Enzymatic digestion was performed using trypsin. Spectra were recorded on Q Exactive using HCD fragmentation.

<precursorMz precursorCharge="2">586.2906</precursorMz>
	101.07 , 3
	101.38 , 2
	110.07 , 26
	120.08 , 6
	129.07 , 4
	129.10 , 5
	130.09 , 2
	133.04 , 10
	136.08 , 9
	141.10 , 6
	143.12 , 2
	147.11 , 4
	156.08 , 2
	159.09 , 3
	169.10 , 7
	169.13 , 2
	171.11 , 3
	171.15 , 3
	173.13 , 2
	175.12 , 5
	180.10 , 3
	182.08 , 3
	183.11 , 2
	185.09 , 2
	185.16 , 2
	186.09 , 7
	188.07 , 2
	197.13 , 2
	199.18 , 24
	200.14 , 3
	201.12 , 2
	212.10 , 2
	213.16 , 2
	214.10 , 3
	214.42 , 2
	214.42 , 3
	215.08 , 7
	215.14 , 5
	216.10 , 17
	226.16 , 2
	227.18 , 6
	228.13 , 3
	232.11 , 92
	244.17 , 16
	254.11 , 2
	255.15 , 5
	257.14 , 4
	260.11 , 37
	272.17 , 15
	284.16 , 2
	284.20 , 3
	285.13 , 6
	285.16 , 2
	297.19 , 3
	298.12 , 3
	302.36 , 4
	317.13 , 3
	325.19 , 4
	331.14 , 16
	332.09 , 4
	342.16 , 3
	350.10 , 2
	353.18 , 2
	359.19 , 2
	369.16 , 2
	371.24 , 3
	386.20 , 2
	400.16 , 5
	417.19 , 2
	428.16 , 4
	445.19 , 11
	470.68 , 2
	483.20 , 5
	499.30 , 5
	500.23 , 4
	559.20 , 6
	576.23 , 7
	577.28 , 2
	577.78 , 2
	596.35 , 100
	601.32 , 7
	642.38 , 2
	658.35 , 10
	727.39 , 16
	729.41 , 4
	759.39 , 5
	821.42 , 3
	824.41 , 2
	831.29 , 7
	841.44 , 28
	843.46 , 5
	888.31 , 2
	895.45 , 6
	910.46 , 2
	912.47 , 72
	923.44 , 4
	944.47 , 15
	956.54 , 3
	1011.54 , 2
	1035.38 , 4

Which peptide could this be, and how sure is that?
C[+57.0215]VANMPGAVPR
Confidence: 99%

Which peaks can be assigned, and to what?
{"int(GA-CO)": 101.07, "int(GA)": 129.07, "a1": 133.04, "int(VA-CO)": 143.12, "int(VP-CO)": 169.13, "int(VA)": 171.11, "y1": 175.12, "int(AN)": 186.09, "int(VP)": 197.13, "int(GAV)": 228.13, "a2": 232.11, "y2-NH3": 255.15, "b2": 260.11, "y2": 272.17, "int(VAN)": 285.16, "int(ANM)": 317.13, "int(PGAV)": 325.19, "b3": 331.14, "y3": 371.24, "int(NMPG)": 400.16, "a4": 417.19, "b4-NH3": 428.16, "b4": 445.19, "y5": 499.30, "b5-NH3": 559.20, "b5": 576.23, "p-H2O++": 577.28, "p-NH3++": 577.78, "y6": 596.35, "y7": 727.39, "y8-NH3": 824.41, "y8": 841.44, "y9-NH3": 895.45, "y9": 912.47, "y10": 1011.54}